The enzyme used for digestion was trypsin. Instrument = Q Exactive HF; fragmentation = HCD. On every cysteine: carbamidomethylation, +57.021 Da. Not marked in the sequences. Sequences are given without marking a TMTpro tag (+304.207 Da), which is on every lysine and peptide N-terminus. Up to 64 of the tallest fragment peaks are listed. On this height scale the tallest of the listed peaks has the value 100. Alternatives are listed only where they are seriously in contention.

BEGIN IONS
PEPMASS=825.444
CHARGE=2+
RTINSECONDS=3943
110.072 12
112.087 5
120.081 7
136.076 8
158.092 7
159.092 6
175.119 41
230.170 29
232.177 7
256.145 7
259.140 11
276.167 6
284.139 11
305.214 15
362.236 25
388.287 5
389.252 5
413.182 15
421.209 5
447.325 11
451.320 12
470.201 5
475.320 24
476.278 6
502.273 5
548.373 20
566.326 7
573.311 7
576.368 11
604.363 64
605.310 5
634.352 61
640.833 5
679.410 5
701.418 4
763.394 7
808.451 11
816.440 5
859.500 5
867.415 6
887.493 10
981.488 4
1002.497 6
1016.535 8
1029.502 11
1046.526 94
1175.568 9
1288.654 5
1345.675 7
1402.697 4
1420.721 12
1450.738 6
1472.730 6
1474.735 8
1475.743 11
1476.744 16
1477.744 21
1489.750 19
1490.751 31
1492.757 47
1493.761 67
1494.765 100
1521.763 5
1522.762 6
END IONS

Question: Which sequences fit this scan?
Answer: {"GLEPWEGTSLTR": "99%"}

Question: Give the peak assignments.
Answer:
* 175.12 = y1
* 276.17 = y2
* 389.25 = y3
* 476.28 = y4
* 634.35 = y6
* 763.39 = y7
* 1046.53 = y9
* 1175.57 = y10
* 1288.65 = y11
* 362.24 = b1
* 475.32 = b2
* 604.36 = b3
* 701.42 = b4
* 887.49 = b5
* 1016.54 = b6
* 158.09 = y1-17
* 259.14 = y2-17
* 1029.50 = y9-17
* 447.33 = a2
* 576.37 = a3
* 859.50 = a5
* 816.44 = precursor-18^2
* 256.15 = int. PW-28
* 284.14 = int. PW
* 413.18 = int. EPW
* 470.20 = int. PWEG
* 112.09 = imm R-17
* 159.09 = imm W
* 305.21 = cleaved tag

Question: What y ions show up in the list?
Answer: y1, y2, y3, y4, y6, y7, y9, y10 and y11.

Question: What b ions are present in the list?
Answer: b1, b2, b3, b4, b5 and b6.

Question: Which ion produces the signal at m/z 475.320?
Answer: m/z 475.320 is assigned as b2, that is, the first 2 residues (GL), charge 1+.